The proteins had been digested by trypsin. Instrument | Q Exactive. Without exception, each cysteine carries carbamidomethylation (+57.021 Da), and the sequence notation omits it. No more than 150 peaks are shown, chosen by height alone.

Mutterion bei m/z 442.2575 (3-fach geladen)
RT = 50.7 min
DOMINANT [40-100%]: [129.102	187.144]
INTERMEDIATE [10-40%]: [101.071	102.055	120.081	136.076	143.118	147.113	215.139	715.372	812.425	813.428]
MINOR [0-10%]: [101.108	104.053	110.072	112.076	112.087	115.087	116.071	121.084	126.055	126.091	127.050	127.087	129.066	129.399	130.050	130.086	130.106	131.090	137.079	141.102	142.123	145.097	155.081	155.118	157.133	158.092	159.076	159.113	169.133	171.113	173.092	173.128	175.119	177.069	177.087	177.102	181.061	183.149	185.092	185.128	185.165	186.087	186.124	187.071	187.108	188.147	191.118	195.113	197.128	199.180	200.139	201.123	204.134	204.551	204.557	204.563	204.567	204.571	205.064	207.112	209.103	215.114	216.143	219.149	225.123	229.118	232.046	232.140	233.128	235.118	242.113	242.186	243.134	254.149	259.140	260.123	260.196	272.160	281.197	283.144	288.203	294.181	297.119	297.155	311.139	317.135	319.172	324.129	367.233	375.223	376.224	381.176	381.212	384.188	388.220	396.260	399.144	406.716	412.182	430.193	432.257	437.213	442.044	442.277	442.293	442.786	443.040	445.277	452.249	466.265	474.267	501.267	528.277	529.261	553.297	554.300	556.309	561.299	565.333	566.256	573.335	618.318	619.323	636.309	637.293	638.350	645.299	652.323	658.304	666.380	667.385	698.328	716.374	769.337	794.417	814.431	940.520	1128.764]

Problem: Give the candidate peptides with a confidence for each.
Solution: TLGIKPPGEISGR, probability 99%

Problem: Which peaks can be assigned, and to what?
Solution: imm(K) (101.108), imm(E) (102.055), imm(R-NH3) (112.087), y1-NH3 (158.092), y1 (175.119), a2 (187.144), a2 iso1 (188.147), b2-H2O (197.128), y2-NH3 (215.114), b2 (215.139), b2 iso1 (216.143), y2 (232.140), b3-H2O (254.149), b3 (272.160), y3 (319.172), b4-H2O (367.233), int PPGE (381.176), int GIKP (396.260), y8++ (406.716), y4 (432.257), y5 (561.299), y6 (618.318), y6 iso1 (619.323), y7 (715.372), y7 iso1 (716.374), y8-H2O (794.417), y8 (812.425), y8 iso1 (813.428), y8 iso2 (814.431), y9 (940.520)
Likely also present: KGEDVEITASFK (3+), giving y1 (147.113), b2 (186.124), y2 (294.181), y3 (381.212), b4 (430.193), y4 (452.249), b5 (529.261), y5 (553.297), b6 (658.304), y6 (666.380)